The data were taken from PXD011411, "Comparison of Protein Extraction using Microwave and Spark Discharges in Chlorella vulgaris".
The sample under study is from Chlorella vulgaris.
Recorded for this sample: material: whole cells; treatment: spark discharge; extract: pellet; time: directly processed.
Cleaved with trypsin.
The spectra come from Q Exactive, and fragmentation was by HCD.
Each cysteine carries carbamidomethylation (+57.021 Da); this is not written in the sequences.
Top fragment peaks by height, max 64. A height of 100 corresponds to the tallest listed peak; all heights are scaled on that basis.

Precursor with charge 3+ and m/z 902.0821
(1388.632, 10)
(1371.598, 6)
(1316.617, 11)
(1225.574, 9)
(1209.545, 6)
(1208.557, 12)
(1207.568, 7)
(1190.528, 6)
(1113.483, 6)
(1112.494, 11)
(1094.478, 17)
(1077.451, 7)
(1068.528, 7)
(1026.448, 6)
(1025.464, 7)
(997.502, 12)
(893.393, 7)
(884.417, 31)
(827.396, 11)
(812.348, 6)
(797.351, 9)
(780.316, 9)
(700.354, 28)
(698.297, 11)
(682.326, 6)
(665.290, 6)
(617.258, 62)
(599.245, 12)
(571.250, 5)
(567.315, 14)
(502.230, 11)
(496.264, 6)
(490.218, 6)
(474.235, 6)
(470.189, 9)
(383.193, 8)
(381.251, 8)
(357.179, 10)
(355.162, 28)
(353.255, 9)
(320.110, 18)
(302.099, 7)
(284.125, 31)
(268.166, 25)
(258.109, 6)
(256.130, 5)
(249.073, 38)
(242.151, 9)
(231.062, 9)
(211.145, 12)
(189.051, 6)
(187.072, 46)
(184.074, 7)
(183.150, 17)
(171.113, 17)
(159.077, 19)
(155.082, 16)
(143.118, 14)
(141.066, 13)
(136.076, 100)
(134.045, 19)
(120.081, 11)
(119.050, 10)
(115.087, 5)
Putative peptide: VNGGPAGEDLDSLYPGEAFDPLGLADD
Est. probability: 90%
Also possible: nothing close
Modifications: none; Elemental formula: C118H174N28O45; Calculated mass: 2703.2188 Da; Precursor mass error: +2.1 ppm; Matched intensity: 63%; Bond coverage: 11 of 26; From protein: Chlorophyll a-b binding protein, chloroplastic (D9Q98_001761, A0A9D4Z099); Location: 157-183; Taxon: Chlorella vulgaris; Specificity: one end was not made by the enzyme; Order not shown by the fragments: V1-E8, L10-D11, P15-D20, P21-L22, G23-L24
Peak assignments:
(1388.632, 10) b14
(1371.598, 6) b14-NH3
(1316.617, 11) y13
(1225.574, 9) b13
(1209.545, 6) unassigned
(1208.557, 12) b13-NH3
(1207.568, 7) b13-H2O
(1190.528, 6) unassigned
(1113.483, 6) unassigned
(1112.494, 11) b12
(1094.478, 17) b12-H2O
(1077.451, 7) unassigned
(1068.528, 7) unassigned
(1026.448, 6) unassigned
(1025.464, 7) b11
(997.502, 12) unassigned
(893.393, 7) b10-NH3
(884.417, 31) unassigned
(827.396, 11) unassigned
(812.348, 6) unassigned
(797.351, 9) b9
(780.316, 9) b9-NH3
(700.354, 28) y7
(698.297, 11) unassigned
(682.326, 6) b8
(665.290, 6) b8-NH3
(617.258, 62) int PGEAFD
(599.245, 12) unassigned
(571.250, 5) unassigned
(567.315, 14) int PLGLAD
(502.230, 11) int PGEAF
(496.264, 6) unassigned
(490.218, 6) y5
(474.235, 6) unassigned
(470.189, 9) int PAGED
(383.193, 8) int DPLG
(381.251, 8) int PLGL
(357.179, 10) int GLAD
(355.162, 28) int PAGE
(353.255, 9) unassigned
(320.110, 18) y3
(302.099, 7) y3-H2O
(284.125, 31) int PGE
(268.166, 25) int PLG
(258.109, 6) int AGE
(256.130, 5) unassigned
(249.073, 38) y2
(242.151, 9) int GLA
(231.062, 9) y2-H2O
(211.145, 12) unassigned
(189.051, 6) unassigned
(187.072, 46) unassigned
(184.074, 7) unassigned
(183.150, 17) unassigned
(171.113, 17) unassigned
(159.077, 19) unassigned
(155.082, 16) unassigned
(143.118, 14) unassigned
(141.066, 13) unassigned
(136.076, 100) imm(Y)
(134.045, 19) y1
(120.081, 11) imm(F)
(119.050, 10) unassigned
(115.087, 5) unassigned